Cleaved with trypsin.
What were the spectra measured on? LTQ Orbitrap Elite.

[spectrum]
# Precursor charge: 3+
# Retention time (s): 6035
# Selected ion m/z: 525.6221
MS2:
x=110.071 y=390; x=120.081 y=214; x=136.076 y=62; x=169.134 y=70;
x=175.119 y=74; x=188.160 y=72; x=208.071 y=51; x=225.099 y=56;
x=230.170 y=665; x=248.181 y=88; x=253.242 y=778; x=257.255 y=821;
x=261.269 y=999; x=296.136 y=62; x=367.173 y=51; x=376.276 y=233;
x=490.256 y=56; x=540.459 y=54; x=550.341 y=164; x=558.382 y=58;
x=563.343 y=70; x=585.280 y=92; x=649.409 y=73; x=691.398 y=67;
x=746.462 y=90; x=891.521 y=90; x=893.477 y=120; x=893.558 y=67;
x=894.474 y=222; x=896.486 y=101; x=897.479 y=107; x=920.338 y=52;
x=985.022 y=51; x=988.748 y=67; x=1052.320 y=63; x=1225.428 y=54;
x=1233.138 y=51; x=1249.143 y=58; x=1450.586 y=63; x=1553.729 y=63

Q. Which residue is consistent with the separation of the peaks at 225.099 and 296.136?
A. The difference is 71.037, which corresponds to alanine (A), residue mass 71.037.

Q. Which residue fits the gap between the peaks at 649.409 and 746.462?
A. Delta = 97.053; match: proline (P) (residue mass 97.053).

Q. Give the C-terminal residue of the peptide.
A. Lysine, i.e. K.

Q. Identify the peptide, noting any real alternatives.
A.
  SHAAFAFPPVSSK[TMT6plex]: confident, 99%

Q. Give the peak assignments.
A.
ion	m/z
Imm-H	110.071
Imm-F	120.081
b2	225.099
tag ion	230.170
b3	296.136
b4	367.173
y1	376.276
y3	550.341
b6	585.280
y4	649.409
y5	746.462

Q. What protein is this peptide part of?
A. Creatine kinase (MGAL_10B074657, A0A8B6CKS3), residues 123 to 135.

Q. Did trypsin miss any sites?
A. Zero missed sites.